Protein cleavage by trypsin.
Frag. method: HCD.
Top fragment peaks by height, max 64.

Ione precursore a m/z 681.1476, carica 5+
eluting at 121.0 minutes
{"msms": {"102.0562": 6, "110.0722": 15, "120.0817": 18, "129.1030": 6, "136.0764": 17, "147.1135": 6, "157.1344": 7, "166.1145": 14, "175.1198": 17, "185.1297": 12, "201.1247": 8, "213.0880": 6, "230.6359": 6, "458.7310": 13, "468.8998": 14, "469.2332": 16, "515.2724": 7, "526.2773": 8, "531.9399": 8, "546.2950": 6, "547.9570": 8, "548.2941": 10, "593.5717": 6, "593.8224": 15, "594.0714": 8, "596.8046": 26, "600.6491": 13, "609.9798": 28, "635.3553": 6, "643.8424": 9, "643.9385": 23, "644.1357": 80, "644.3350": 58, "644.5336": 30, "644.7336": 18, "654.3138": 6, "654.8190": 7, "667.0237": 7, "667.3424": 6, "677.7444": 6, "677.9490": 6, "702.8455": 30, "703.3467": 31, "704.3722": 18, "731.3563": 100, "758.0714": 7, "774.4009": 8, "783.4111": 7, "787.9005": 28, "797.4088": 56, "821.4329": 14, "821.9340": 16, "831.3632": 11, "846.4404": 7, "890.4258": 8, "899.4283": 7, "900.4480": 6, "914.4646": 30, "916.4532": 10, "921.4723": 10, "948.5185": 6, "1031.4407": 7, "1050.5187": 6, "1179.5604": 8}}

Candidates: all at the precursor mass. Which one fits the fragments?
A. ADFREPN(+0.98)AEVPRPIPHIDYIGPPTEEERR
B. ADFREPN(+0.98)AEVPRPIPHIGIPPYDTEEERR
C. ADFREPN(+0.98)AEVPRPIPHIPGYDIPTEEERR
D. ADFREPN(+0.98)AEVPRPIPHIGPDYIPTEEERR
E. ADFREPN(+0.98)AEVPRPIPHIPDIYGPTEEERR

D
Matched b and y ions by option: 14 for A, 15 for B, 16 for C, 19 for D and 14 for E.

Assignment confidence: near certain
Ions assigned:
731.36 → y12²⁺
644.14 → y27⁵⁺ iso1
644.34 → y27⁵⁺ iso2
797.41 → b14²⁺
703.35 → y11²⁺ iso1
644.53 → y27⁵⁺ iso3
914.46 → b16²⁺
702.85 → y11²⁺
609.98 → b16³⁺
787.90 → y13²⁺
596.80 → y9²⁺
643.94 → y27⁵⁺
120.08 → immonium F
175.12 → y1
136.08 → immonium Y
469.23 → y11³⁺ iso1
110.07 → immonium H
166.11 → y2²⁺
468.90 → y11³⁺
458.73 → y7²⁺
831.36 → b7
916.45 → y7
531.94 → b14³⁺
654.82 → y10²⁺ iso1
758.07 → y19³⁺
1031.44 → b9
899.43 → y7-NH3
515.27 → y8²⁺
230.64 → y3²⁺
213.09 → PN(+0.98) internal
102.06 → immonium E
677.95 → p-NH3⁵⁺ iso1
654.31 → y10²⁺
677.74 → p-NH3⁵⁺